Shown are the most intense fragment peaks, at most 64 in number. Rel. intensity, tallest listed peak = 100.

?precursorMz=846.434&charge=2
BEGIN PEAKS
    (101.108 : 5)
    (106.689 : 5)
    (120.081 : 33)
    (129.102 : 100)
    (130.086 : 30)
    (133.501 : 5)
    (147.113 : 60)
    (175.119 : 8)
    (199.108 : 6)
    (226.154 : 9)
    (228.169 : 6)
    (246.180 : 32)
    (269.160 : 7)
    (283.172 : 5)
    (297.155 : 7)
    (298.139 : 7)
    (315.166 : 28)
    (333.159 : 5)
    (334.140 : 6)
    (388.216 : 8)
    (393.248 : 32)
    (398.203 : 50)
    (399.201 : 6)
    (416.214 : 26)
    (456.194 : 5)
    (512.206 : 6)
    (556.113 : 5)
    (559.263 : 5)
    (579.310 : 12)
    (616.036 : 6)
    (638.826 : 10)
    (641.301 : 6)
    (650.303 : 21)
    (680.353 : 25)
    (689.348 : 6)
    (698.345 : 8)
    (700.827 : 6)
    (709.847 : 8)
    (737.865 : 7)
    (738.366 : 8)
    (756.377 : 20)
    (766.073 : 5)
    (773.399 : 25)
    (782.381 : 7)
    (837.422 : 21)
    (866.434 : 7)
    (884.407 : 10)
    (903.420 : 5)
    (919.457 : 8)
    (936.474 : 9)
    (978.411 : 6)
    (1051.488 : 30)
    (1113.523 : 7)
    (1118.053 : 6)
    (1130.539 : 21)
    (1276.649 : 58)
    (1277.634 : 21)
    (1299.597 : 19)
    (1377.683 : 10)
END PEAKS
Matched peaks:
147.113,y1 +K
246.180,y2 +V
393.248,y3 +F
579.310,y5 +GE
680.353,y6 +T
936.474,y8 +QQ
1051.488,y9 +D
1276.649,y11 +PK
638.826,y11²⁺
1377.683,y12 +T
689.348,y12²⁺
782.381,y14²⁺ +AD
315.166,b3 +KAD
416.214,b4 +T
756.377,b7 +PKD
1299.597,b12
650.303,b12²⁺
129.102,y1-H2O
130.086,y1-NH3
228.169,y2-H2O
919.457,y8-NH3
737.865,y13-H2O²⁺
297.155,b3-H2O
298.139,b3-NH3
398.203,b4-H2O
738.366,b7-H2O
866.434,b8-H2O
641.301,b12-H2O²⁺
101.108,a1
388.216,a4
837.422,p-H2O²⁺
199.108,internal TP
226.154,internal PK
334.140,internal GEF
698.345,internal PKDQQT
120.081,immonium F
Leading candidate: KADTPKDQQTGEFVK 0.99
PTMs: none; Formula: C73H118N20O26; Theoretical neutral mass: 1690.8526 Da; Cleavages seen: 10 of 14; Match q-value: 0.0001; Taxon: Neurospora crassa; Neutral mass: 1690.853 Da; Residues whose order the peaks leave open: A2-D3, P5-K6, G11-E12

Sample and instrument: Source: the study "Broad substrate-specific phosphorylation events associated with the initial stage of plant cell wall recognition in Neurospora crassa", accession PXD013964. The origin of the sample is Neurospora crassa. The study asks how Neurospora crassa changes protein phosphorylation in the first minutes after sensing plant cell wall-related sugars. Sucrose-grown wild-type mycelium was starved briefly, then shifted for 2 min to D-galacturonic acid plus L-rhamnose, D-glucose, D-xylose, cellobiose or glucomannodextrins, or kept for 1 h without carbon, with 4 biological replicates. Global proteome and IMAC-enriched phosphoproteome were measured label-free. Sample conditions: strain: FGSC 2489; genotype: wild type; medium: Vogel's salts, pre-grown on 2% sucrose; treatment: glucomannodextrins; dose: 2 mM; time: 2 minute. Proteolytic enzyme: trypsin. The instrument was Q Exactive.